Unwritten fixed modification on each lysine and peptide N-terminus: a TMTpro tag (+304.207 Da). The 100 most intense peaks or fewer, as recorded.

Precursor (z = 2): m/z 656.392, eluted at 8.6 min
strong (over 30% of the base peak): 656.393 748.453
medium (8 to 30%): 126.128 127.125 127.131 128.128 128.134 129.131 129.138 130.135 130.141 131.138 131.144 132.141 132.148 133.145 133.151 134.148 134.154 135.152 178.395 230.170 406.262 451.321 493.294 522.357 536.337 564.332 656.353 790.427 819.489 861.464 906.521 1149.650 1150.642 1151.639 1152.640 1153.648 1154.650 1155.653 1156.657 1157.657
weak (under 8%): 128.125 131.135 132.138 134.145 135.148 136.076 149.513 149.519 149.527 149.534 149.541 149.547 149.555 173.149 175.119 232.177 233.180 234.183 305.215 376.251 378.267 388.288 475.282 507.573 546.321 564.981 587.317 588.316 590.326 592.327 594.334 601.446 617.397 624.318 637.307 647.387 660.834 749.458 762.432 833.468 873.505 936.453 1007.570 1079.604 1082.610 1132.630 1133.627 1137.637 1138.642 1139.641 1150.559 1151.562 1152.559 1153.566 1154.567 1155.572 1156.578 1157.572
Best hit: TSAPEAK (0.95)
Modifications: only the fixed ones
Formula: C45[13C]14H100N10[15N]4O18
From protein: Dihydrolipoyllysine-residue acetyltransferase component of pyruvate dehydrogenase complex, mitochondrial (LAT1, P12695)
Position in protein: 157-163
Organism: Saccharomyces cerevisiae
Peak annotations: 126.128 reporter, 127.125 reporter, 127.131 reporter, 128.125 reporter, 128.128 reporter, 128.134 reporter, 129.131 reporter, 129.138 reporter, 130.135 reporter, 130.141 reporter, 131.135 reporter, 131.138 reporter, 131.144 reporter, 132.138 reporter, 132.141 reporter, 132.148 reporter, 133.145 reporter, 133.151 reporter, 134.145 reporter, 134.148 reporter, 134.154 reporter, 135.148 reporter, 135.152 reporter, 305.215 tag ion, 378.267 a1, 406.262 b1, 451.321 y1, 475.282 b2-H2O, 493.294 b2, 522.357 y2, 536.337 a3, 546.321 b3-H2O, 564.332 b3, 647.387 prec-H2O(2+), 656.393 prec(2+), 748.453 y4, 749.458 y4 M+1, 762.432 a5, 790.427 b5, 819.489 y5, 833.468 a6, 861.464 b6, 906.521 y6

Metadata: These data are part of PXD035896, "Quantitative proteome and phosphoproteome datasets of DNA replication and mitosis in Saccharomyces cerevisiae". Sample species: Saccharomyces cerevisiae. The sample: strain: W303; material: cells; genotype: wild type; medium: YEPD (yeast extract, peptone, glucose); method: TMT isobaric labelling. Digestion enzyme: trypsin. Method used for fragmentation: HCD.